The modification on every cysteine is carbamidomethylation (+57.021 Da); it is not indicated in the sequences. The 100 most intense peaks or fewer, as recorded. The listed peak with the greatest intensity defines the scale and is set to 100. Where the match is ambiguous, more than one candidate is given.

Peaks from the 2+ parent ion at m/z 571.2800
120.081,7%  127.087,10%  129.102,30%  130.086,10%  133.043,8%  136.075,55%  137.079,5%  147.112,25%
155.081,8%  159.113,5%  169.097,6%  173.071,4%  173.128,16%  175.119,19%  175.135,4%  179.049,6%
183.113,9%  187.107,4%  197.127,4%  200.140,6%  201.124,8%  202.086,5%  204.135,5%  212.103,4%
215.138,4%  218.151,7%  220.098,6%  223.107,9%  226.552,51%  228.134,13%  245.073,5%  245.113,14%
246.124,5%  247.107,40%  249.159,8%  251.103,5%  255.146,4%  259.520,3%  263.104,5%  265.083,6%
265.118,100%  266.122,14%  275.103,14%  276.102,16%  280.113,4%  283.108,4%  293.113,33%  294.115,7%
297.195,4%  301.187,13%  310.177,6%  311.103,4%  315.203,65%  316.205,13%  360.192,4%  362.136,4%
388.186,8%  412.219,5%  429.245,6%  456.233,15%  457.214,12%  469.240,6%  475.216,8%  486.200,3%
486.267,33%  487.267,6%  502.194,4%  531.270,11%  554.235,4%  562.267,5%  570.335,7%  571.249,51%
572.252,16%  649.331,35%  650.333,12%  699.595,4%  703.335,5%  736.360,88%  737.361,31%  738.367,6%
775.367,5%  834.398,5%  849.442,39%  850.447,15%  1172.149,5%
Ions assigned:
mz,ion
147.112,y_1 +K
218.151,y_2 +A
315.203,y_3 +P
429.245,y_4 +N
486.267,y_5 +G
649.331,y_6 +Y
736.360,y_7 +S
849.442,y_8 +L
293.113,b_2 +EY
129.102,y_1-H2O
130.086,y_1-NH3
200.140,y_2-H2O
201.124,y_2-NH3
412.219,y_4-NH3
469.240,y_5-NH3
275.103,b_2-H2O
388.186,b_3-H2O
475.216,b_4-H2O
265.118,a_2
169.097,int PA
212.103,int NP
223.107,int SY-CO
251.103,int SY
136.075,imm. Y
137.079,imm. Y M+1
266.122,a_2 M+1
294.115,b_2 M+1
316.205,y_3 M+1
487.267,y_5 M+1
650.333,y_6 M+1
737.361,y_7 M+1
738.367,y_7 M+2
850.447,y_8 M+1
Sequences that fit: {"EYLSYGNPAK": 0.99}
Modified residues: none
Monoisotopic mass: 1140.5451 Da
Cleavages seen: 8 of 9
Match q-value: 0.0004
Termini: one end was not made by the enzyme
Stretches of unproven order: E1-Y2

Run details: Organism(s): Fervidobacterium changbaicum. Sample conditions: strain: CBS-1; genome: CP026721. Enzymatic digestion was performed using trypsin. Instrument = Orbitrap Exploris 480.